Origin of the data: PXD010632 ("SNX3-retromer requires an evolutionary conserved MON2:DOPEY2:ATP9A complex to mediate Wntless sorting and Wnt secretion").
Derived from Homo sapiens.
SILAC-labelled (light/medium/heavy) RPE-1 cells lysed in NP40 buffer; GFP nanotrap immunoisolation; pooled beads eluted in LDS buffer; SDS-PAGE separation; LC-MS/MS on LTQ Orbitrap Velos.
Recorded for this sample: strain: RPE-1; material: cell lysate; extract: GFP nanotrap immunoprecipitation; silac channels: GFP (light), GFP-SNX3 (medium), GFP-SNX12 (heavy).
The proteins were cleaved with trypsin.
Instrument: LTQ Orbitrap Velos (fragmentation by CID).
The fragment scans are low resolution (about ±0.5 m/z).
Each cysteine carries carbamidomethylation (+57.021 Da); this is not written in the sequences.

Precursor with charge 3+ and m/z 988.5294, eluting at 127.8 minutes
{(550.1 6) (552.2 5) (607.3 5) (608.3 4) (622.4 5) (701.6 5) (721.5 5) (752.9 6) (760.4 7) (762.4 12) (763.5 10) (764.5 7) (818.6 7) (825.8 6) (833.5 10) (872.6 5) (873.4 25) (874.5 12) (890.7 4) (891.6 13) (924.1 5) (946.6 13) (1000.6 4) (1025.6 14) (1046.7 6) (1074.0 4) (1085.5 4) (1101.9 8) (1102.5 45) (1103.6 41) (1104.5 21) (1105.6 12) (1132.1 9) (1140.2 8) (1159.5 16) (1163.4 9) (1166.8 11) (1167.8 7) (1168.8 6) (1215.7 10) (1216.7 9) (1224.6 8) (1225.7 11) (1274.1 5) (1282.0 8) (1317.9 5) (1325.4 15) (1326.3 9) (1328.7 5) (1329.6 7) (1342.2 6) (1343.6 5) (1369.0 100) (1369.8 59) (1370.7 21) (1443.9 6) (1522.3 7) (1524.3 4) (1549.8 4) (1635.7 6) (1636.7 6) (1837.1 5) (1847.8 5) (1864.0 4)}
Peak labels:
- y12 2+, 721.5
- b14-H2O 2+, 752.9
- y6, 762.4
- b15 2+, 818.6
- y7-NH3, 873.4
- y7-NH3 13C, 874.5
- y18 2+, 1074.0
- y9-NH3, 1085.5
- y9, 1102.5
- y20 2+, 1166.8
- y10, 1215.7
- y10 13C, 1216.7
- y23 2+, 1325.4
- y11, 1328.7
- y24 2+, 1369.0
- b15, 1635.7
- b15 13C, 1636.7
Putative peptide: NLSSDDANVLVWHALLLPDQPPYHLK[+8.0142] (confidence 90%)
Elemental formula: C130[13C]6H207N33[15N]2O39; Calculated monoisotopic mass: 2962.5432 Da; Share of listed intensity explained: 39%; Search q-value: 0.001; Precursor neutral mass: 2962.566 Da; Residues whose order the peaks leave open: N1-L2, S4-D6, A7-N8, V9-A14, P18-Q20, P21-K26